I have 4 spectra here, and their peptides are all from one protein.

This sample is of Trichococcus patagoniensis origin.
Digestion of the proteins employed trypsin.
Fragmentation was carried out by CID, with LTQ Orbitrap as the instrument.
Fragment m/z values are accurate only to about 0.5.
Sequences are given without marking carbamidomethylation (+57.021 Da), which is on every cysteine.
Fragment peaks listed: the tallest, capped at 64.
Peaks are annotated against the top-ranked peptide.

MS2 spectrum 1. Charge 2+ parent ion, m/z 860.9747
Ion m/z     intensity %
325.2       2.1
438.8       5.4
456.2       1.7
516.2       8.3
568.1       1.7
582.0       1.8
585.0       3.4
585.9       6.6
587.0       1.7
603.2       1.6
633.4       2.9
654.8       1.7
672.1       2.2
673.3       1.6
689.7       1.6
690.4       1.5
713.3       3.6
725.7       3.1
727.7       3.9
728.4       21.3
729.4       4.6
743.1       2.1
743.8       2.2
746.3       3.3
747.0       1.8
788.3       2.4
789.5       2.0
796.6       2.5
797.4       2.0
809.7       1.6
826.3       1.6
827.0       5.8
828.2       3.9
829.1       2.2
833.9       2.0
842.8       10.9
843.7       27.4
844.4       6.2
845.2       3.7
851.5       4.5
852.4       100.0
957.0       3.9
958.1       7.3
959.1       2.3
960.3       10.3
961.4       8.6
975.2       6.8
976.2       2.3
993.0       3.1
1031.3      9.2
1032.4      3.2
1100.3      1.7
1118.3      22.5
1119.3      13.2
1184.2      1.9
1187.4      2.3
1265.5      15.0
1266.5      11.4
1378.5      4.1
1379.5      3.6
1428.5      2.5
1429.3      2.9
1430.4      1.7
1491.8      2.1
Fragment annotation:
- y4+, 516.2
- y6+, 728.4
- y8+, 960.3
- y9+, 1031.3
- y10+, 1118.3
- y11+, 1265.5
- y12+, 1378.5
- y13+, 1491.8
- y13++, 746.3
- b6-H2O+, 672.1
- b11-H2O+, 1187.4
- b13-H2O+, 1428.5
- y6+ isotope, 729.4
- y9+ isotope, 1032.4
- y10+ isotope, 1119.3
- y11+ isotope, 1266.5
- y12+ isotope, 1379.5
Best candidate: QTLLFSATMPDQIKK (99%)

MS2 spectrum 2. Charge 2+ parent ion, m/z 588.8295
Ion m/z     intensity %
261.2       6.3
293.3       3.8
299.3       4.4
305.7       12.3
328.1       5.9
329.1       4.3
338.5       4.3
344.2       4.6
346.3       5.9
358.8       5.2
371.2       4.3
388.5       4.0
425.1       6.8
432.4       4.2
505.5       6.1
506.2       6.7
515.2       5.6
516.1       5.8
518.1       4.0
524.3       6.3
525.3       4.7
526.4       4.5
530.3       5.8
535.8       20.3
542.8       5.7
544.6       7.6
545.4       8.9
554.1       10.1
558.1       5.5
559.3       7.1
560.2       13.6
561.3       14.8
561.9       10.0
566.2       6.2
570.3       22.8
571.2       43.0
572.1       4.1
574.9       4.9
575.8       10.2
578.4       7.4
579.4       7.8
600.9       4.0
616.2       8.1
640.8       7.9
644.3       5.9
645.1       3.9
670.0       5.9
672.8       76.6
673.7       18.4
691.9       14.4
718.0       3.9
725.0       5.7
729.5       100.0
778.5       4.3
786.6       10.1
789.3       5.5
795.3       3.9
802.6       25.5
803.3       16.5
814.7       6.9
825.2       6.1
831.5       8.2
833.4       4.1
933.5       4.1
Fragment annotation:
- y5+, 616.2
- y6+, 729.5
- y7+, 786.6
- y8+, 933.5
- b6+, 561.3
- b8+, 789.3
Best candidate: TAAFGLPMLQK (95%)

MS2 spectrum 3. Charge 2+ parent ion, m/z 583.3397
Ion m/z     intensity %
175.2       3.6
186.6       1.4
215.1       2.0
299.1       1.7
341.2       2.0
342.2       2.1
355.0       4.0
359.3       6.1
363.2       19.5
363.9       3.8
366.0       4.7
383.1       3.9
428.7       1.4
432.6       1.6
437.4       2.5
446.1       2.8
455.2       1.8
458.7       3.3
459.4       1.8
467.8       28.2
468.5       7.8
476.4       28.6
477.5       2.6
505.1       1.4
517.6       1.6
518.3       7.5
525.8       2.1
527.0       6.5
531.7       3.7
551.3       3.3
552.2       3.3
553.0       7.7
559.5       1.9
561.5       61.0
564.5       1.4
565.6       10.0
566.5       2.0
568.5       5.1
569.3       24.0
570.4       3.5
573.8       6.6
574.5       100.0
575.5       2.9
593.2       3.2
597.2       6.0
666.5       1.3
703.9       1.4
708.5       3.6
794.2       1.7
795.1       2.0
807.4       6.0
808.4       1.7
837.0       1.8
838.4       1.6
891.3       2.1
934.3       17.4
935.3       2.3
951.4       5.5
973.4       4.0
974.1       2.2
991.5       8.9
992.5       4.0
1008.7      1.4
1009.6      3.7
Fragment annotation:
- y3+, 359.3
- y5+, 569.3
- y6++, 363.2
- y8+, 951.4
- y8++, 476.4
- b5+, 597.2
- b7+, 807.4
- b9+, 991.5
- y5-H2O+, 551.3
- y8-NH3+, 934.3
- y8-H2O++ or y8-NH3++, 467.8
- parent-H2O++, 574.5
- y5+ isotope, 570.4
- b7+ isotope, 808.4
- y8-NH3+ isotope, 935.3
- b9+ isotope, 992.5
Best candidate: ITPERPLPSR (99%)

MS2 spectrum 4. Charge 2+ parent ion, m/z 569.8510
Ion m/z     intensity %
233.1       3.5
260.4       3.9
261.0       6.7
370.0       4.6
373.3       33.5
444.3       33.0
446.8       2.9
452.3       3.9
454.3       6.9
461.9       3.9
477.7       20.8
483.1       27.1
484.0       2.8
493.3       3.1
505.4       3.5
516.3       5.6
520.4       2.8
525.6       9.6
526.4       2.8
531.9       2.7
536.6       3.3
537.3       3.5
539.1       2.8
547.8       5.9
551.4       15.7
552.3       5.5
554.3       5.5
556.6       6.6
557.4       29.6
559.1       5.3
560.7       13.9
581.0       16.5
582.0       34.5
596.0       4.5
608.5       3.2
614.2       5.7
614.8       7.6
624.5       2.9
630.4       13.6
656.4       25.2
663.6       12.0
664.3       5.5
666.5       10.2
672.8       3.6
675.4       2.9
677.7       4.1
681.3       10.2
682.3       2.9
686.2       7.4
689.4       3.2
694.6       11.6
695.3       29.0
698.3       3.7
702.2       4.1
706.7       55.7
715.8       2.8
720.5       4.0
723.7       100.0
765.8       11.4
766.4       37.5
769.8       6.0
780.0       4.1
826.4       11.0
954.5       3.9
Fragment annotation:
- y3+, 373.3
- y4+, 444.3
- y5+, 557.4
- y6+, 656.4
- y8+, 826.4
- y9+, 954.5
- y9++, 477.7
- b5+, 483.1
- b7+, 695.3
- b8+, 766.4
- parent-H2O++, 560.7
- b5+ isotope, 484.0
Best candidate: AIQGIVIAPTR (99%)

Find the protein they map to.
DEAD-box ATP-dependent RNA helicase CshA (cshA, A0A2T5IF61).

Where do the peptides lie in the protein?
TAAFGLPMLQK (52-62), AIQGIVIAPTR (69-79), QTLLFSATMPDQIKK (176-190), ITPERPLPSR (432-441).

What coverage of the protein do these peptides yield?
They account for 47 of the protein's 524 residues (9%).